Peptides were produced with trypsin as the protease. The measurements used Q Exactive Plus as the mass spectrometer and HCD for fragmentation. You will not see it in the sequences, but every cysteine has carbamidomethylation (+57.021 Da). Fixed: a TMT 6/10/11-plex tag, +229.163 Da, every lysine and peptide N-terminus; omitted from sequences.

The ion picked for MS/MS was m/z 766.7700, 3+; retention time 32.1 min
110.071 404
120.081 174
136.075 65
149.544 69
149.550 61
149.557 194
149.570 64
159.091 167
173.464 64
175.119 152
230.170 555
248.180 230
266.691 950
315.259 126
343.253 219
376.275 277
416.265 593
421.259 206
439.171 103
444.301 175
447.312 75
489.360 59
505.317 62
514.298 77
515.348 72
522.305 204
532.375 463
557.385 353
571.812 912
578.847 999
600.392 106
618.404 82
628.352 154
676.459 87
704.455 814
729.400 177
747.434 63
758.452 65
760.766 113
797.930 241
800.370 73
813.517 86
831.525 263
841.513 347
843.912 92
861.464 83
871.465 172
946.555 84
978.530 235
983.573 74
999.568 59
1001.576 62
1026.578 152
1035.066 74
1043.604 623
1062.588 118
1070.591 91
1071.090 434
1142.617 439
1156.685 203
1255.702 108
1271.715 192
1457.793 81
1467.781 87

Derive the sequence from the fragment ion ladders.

At charge 3+, a precursor m/z of 766.7700 gives a neutral mass of 2297.288 Da.

Start at 19.018 (water plus a proton) and follow the y series from the C-terminus:
y1 175.119: +156.101 = R
y2 532.375: +357.256 = K(+229.16)
y(n) 831.525: +299.150 = a gap consistent with L/I + W
y(n) 946.555: +115.030 = D
y(n) 1043.604: +97.049 = P
y(n) 1156.685: +113.081 = L/I
y(n) 1271.715: +115.030 = D
y(n) 1457.793: +186.078 = W
From the last y ion up to MH+: 840.50 = an unread stretch

For the b series, read from the N-terminus and start from a proton (1.007):
b1 343.253: +342.246 = L/I with the terminal +229.16
b2 444.301: +101.048 = T
b3 557.385: +113.084 = L/I
b4 704.455: +147.070 = F
b5 841.513: +137.058 = H
b7 1142.617: +301.104 = a gap consistent with D + W
b8 1255.702: +113.085 = L/I
b10 1467.781: +212.079 = a gap consistent with D + P

These steps get as far as LTLFHWDLPD<gap 299.150>KR, leaving the gaps open. Read L as L or I.

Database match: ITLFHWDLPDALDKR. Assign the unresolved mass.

ALD weighs 299.148, for the gap of 299.150.
Peptide mass: 2297.294 Da (calculated).

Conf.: confident
Explained peaks: immonium H at 110.071 | immonium F at 120.081 | immonium W at 159.091 | y1 at 175.119 | whole tag at 230.170 | y2²⁺ at 266.691 | a1 at 315.259 | b1 at 343.253 | y5²⁺ at 416.265 | b5²⁺ at 421.259 | internal-HWD at 439.171 | b2 at 444.301 | b6²⁺ at 514.298 | y2-NH3 at 515.348 | y7²⁺ at 522.305 | y2 at 532.375 | b3 at 557.385 | b7²⁺ at 571.812 | y8²⁺ at 578.847 | b8²⁺ at 628.352 | a4 at 676.459 | b4 at 704.455 | y10²⁺ at 729.400 | precursor-H2O³⁺ at 760.766 | y11²⁺ at 797.930 | y5-H2O at 813.517 | y5 at 831.525 | b5 at 841.513 | y12²⁺ at 871.465 | y6 at 946.555 | y14²⁺ at 978.530 | y7-NH3 at 1026.578 | y7 at 1043.604 | b14²⁺ at 1062.588 | b7 at 1142.617 | y8 at 1156.685 | b8 at 1255.702 | y9 at 1271.715 | y10 at 1457.793 | b10 at 1467.781